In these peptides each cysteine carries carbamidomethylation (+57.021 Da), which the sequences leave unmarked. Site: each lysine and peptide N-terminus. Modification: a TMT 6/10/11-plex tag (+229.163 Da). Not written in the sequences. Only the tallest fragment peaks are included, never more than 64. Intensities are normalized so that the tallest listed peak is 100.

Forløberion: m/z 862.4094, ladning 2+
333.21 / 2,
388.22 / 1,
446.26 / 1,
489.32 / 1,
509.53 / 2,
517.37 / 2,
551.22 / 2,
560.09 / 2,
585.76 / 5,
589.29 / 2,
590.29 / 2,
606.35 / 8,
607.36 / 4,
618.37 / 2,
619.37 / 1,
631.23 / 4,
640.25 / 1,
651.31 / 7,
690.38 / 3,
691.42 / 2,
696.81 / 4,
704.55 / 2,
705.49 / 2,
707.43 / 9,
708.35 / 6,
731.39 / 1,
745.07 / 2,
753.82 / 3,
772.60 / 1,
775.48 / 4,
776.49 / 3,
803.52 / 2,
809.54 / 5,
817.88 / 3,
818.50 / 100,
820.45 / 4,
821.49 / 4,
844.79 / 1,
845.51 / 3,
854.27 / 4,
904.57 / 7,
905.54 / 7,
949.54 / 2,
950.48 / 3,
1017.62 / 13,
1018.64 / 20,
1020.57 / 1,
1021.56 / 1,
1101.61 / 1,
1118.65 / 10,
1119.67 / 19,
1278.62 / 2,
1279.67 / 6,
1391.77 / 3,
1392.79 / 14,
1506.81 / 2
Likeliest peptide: VEDMAELTCLNEA, almost certain, 99%
Modified residues: only the fixed ones
Formula: C68[13C]4H119N16[15N]O27S2
Precursor error: +2.0 ppm
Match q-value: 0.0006
Measured neutral mass: 1722.804 Da
Cleavage: one end was not made by the enzyme
Labelled peaks: b7 at 1017.62 | b8 at 1118.65 | y6 at 707.43 | y5 at 606.35 | b6 at 904.57 | b5 at 775.48 | y7 at 820.45 | y5+i at 607.36 | y6-17 at 690.38 | b10 at 1391.77 | y5-17 at 589.29 | y8 at 949.54 | b9 at 1278.62 | y3 at 333.21 | b4 at 704.55 | y4 at 446.26

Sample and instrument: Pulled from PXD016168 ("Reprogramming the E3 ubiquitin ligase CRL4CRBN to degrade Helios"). Species: Homo sapiens. Conditions of this sample: run type: fraction series; strain: Jurkat; material: cells; health: T-cell acute lymphoblastic leukemia cell line; time: 4 hours; tmt channels: vehicle (DMSO) x3, ALV1 1 µM, ALV2 1 µM; fraction: 20. The digestion used trypsin. Acquisition: CID on Orbitrap Fusion Lumos. MS2 resolution: low (0.5 m/z tolerance).